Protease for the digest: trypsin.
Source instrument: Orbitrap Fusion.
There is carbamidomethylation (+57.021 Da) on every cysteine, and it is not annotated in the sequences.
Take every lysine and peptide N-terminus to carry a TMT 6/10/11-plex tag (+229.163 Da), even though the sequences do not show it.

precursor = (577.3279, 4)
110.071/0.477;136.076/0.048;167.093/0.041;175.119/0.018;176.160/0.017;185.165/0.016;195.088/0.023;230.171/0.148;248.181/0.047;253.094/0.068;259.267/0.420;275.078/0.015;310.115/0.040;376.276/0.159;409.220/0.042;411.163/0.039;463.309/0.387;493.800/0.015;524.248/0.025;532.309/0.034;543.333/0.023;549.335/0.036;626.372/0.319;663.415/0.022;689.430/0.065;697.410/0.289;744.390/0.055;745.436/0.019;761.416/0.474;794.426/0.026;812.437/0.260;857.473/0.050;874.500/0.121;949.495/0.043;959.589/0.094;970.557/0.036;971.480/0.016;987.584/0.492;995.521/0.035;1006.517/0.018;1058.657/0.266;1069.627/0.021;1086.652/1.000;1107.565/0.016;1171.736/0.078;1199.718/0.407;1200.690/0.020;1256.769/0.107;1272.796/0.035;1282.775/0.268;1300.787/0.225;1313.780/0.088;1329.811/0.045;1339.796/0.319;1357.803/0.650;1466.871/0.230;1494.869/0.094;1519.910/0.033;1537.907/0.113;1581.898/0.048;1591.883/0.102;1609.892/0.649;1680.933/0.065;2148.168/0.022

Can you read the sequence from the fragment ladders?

The 4+ precursor at m/z 577.3279 corresponds to a neutral mass of 2305.282 Da.

y series | from C-terminus | start H2O + H+ (19.018):
y1 376.276: +357.258 = K(+229.16)
y2 463.309: +87.033 = S
y3 626.372: +163.063 = Y
y4 697.410: +71.038 = A
y5 812.437: +115.027 = D
y6 949.495: +137.058 = H
y7 1006.517: +57.022 = G
y8 1107.565: +101.048 = T
From the last y ion to the intact peptide (MH+): 1198.72 = residues not identified by this step

The b series is read from the N-terminus and starts from a proton (1.007):
b2 549.335: +548.328 = a gap that may be R + Y, after taking off the terminal +229.16 (this step gives no order)
b4 761.416: +212.081 = a gap that may be D + P (this step gives no order)
b5 874.500: +113.084 = L/I
b6 987.584: +113.084 = L/I
b7 1086.652: +99.068 = V
b9 1300.787: +214.135 = a gap that may be L/I + T (this step gives no order)
b10 1357.803: +57.016 = G
b11 1494.869: +137.066 = H
b12 1609.892: +115.023 = D
b13 1680.933: +71.041 = A
The gap from the last b ion to the whole peptide (MH+, less water) is 607.35, which corresponds to residues not identified by this step

Given the precursor mass, the b ion at 1086.652 and the y ion at 1107.565 break bonds that are 113.08 apart: L/I

Partial sequence: [548.328 Da][212.081 Da]LLVLTGHDAYSK. L stands for leucine or isoleucine, which have the same mass.

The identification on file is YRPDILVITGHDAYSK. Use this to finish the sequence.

548.328: (+229.16)-YR, 548.327 by calculation
212.081: PD, 212.080 by calculation
Peptide mass: 2305.284 Da (calculated).

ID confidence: 0.99
Ion assignments:
immonium H: 110.071
immonium Y: 136.076
int. GH-CO: 167.093
int. GH: 195.088
whole tag: 230.171
int. HD: 253.094
int. GHD: 310.115
y1: 376.276
int. ITGH: 409.220
int. TGHD: 411.163
y2: 463.309
b2-NH3: 532.309
b2: 549.335
y3: 626.372
y4: 697.410
b4-NH3: 744.390
b4: 761.416
y5-H2O: 794.426
y5: 812.437
b5-NH3: 857.473
b5: 874.500
y6: 949.495
a6: 959.589
b6-NH3: 970.557
b6: 987.584
y7: 1006.517
a7: 1058.657
b7-NH3: 1069.627
b7: 1086.652
y8: 1107.565
a9: 1272.796
b9-H2O: 1282.775
b9: 1300.787
a10: 1329.811
b10-H2O: 1339.796
b10: 1357.803
a11: 1466.871
b11: 1494.869
a12: 1581.898
b12-H2O: 1591.883
b12: 1609.892
b13: 1680.933